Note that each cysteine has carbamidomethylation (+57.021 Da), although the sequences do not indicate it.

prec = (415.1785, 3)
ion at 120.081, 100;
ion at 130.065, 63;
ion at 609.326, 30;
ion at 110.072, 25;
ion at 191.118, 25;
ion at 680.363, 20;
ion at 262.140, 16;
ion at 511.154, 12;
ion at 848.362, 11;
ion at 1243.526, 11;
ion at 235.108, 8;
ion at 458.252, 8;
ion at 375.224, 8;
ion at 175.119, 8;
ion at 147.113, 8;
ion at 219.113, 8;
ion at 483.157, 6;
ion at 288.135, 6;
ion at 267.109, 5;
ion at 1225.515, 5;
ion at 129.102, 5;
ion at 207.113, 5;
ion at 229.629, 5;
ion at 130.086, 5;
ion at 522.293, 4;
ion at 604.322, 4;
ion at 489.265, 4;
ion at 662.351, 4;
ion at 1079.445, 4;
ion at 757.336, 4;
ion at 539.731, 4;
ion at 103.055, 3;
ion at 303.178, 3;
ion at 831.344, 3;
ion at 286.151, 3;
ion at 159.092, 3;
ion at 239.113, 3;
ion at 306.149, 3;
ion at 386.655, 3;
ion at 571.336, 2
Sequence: HEGYPFWQR, carrying an aluminium ion in place of three protons (+23.958 Da) at an undetermined site - 45% / something unlisted - 55%
Measured neutral mass: 1242.514 Da
Peak annotations:
ion at 120.081, 100 [imm. F];
ion at 130.065, 63 [unassigned];
ion at 609.326, 30 [unassigned];
ion at 110.072, 25 [imm. H];
ion at 191.118, 25 [unassigned];
ion at 680.363, 20 [unassigned];
ion at 262.140, 16 [unassigned];
ion at 511.154, 12 [b4];
ion at 848.362, 11 [unassigned];
ion at 1243.526, 11 [precursor];
ion at 235.108, 8 [unassigned];
ion at 458.252, 8 [unassigned];
ion at 375.224, 8 [unassigned];
ion at 175.119, 8 [y1];
ion at 147.113, 8 [unassigned];
ion at 219.113, 8 [unassigned];
ion at 483.157, 6 [a4];
ion at 288.135, 6 [unassigned];
ion at 267.109, 5 [unassigned];
ion at 1225.515, 5 [unassigned];
ion at 129.102, 5 [unassigned];
ion at 207.113, 5 [unassigned];
ion at 229.629, 5 [unassigned];
ion at 130.086, 5 [unassigned];
ion at 522.293, 4 [unassigned];
ion at 604.322, 4 [unassigned];
ion at 489.265, 4 [y3];
ion at 662.351, 4 [unassigned];
ion at 1079.445, 4 [unassigned];
ion at 757.336, 4 [unassigned];
ion at 539.731, 4 [unassigned];
ion at 103.055, 3 [unassigned];
ion at 303.178, 3 [y2];
ion at 831.344, 3 [unassigned];
ion at 286.151, 3 [y2-17];
ion at 159.092, 3 [imm. W];
ion at 239.113, 3 [unassigned];
ion at 306.149, 3 [unassigned];
ion at 386.655, 3 [unassigned];
ion at 571.336, 2 [unassigned]

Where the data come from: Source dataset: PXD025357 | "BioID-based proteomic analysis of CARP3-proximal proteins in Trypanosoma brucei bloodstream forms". Taxon: Trypanosoma brucei. The sample was digested using trypsin. Analysis was carried out on Q Exactive. Where isotope peaks gave a fragment's charge, it was converted to its singly charged m/z.